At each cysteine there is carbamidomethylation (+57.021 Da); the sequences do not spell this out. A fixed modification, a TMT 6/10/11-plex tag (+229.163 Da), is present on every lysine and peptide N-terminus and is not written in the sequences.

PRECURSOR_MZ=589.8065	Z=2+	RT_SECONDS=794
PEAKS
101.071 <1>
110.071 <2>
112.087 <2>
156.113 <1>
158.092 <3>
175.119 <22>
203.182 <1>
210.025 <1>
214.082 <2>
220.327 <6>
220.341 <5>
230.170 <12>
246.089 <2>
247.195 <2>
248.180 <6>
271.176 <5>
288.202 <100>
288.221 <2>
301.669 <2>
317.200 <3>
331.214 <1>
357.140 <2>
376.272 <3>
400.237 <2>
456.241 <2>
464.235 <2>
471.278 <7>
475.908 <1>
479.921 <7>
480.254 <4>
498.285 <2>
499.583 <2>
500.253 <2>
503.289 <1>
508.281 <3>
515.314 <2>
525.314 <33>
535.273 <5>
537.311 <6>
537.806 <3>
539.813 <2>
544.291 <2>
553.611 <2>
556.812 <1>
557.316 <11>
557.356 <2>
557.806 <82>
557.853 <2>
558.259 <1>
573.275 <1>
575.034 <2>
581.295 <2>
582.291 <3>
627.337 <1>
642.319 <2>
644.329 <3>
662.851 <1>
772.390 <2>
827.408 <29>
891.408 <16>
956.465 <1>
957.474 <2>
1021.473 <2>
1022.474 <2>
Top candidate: SM(ox)APGSDIR
Conf.: 0.98
Also possible: n/a
PTMs: oxidation on M2; Bond coverage: 5 of 8; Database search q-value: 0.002; Neutral mass: 1177.598 Da
Explained peaks: 175.119 = y1, 288.202 = y2, 644.329 = y6, 317.200 = b1, 464.235 = b2, 535.273 = b3, 891.408 = b7, 158.092 = y1-17, 271.176 = y2-17, 400.237 = b2-64, 471.278 = b3-64, 827.408 = b7-64, 557.806 = p-64(2+), 581.295 = p-17(2+), 357.140 = int. PGSD, 112.087 = imm R-17, 230.170 = whole tag

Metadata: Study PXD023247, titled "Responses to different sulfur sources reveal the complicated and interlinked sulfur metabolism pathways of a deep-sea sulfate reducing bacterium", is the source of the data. Sample origin: Oceanidesulfovibrio marinus. Sample conditions: run type: fraction series; strain: CS1; material: cells. Protease: trypsin. The measurements used Q Exactive Plus as the mass spectrometer and HCD for fragmentation.